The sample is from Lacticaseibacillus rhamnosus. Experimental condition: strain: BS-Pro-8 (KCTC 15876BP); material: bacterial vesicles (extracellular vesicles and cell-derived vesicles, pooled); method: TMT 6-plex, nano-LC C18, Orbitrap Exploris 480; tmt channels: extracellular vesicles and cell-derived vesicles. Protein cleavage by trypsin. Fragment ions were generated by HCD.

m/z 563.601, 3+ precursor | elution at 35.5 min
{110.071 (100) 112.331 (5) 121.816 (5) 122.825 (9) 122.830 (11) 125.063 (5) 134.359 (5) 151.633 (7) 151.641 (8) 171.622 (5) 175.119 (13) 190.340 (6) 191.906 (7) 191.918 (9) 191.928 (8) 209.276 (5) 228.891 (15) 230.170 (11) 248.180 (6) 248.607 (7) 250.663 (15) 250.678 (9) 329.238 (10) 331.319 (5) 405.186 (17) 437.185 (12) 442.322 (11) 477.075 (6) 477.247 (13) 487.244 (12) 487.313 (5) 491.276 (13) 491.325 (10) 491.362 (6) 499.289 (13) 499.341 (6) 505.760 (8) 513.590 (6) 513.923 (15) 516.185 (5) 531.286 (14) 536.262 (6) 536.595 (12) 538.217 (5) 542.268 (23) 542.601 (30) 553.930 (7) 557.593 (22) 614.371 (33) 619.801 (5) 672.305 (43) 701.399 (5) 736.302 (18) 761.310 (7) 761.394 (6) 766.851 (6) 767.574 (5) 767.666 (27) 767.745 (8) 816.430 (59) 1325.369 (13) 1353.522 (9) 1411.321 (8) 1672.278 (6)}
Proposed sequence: (tmt)-VIGDSDHGNNM(ox)ER
Confidence in the match: 99%
Calculated mass: 1687.7787 Da
Explained intensity: 54%
Bonds covered: 10 of 12
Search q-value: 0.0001
Precursor neutral mass: 1687.781 Da
Peak annotations: imm(H) 110.071, b6 816.430, y6-CH4SO 672.305, b4 614.371, p-CH4SO^3+i 542.601, p-CH4SO^3 542.268, p-H2O^3 557.593, y6 736.302, y7-CH4SO^2 405.186, y1 175.119, b7^2 477.247, y7^2 437.185, cleaved tag 230.170, b2 442.322, b1 329.238, b8^2 505.760, b3 499.341, b10^2 619.801, b5 701.399, y9^2 538.217